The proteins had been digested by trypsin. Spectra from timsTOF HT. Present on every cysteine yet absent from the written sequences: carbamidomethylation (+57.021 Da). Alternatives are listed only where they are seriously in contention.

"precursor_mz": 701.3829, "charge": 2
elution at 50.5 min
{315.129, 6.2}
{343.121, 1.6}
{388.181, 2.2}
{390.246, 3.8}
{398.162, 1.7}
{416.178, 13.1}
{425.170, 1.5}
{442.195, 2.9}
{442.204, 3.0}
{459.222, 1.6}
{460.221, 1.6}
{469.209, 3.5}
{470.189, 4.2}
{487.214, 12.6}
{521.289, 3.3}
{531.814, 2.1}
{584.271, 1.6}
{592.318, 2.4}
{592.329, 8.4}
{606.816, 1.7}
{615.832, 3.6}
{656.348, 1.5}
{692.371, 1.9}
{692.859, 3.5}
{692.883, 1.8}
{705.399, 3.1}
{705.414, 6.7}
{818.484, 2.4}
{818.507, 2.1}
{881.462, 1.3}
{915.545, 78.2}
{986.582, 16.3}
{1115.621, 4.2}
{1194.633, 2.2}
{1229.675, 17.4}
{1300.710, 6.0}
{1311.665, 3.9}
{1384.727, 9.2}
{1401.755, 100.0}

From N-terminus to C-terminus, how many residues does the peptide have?
Length: 13 residues.

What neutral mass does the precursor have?
1400.751 Da [(m/z − 1.00728) × 2].

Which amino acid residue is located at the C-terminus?
Arginine, R.

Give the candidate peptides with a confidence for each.
1. TANEAPLLAMSKR - secure, 99%

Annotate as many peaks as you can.
prec 1401.76, y8 915.55, y11 1229.68, y9 986.58, b4 416.18, b5 487.21, y5 592.33, y6 705.41, internal ANE 315.13, y12 1300.71, y10 1115.62, b5-17 470.19, y3 390.25, prec-17^2 692.86, b5-18 469.21, y4 521.29, y7 818.48, a4 388.18, prec-18^2 692.37, b4-18 398.16, y11-17^2 606.82, a5 459.22, b6 584.27, b9 881.46

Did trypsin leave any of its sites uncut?
It contains 1, located after K12.

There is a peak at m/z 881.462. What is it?
The ion b9 gives the peak at m/z 881.462; it corresponds to the first 9 residues (TANEAPLLA), charge 1+.

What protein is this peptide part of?
Uncharacterized protein (A0A6M4B9T0, Pseudomonas phage), residues 293 to 305.

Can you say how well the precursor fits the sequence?
The expected m/z is 701.3796, making the error +4.7 ppm.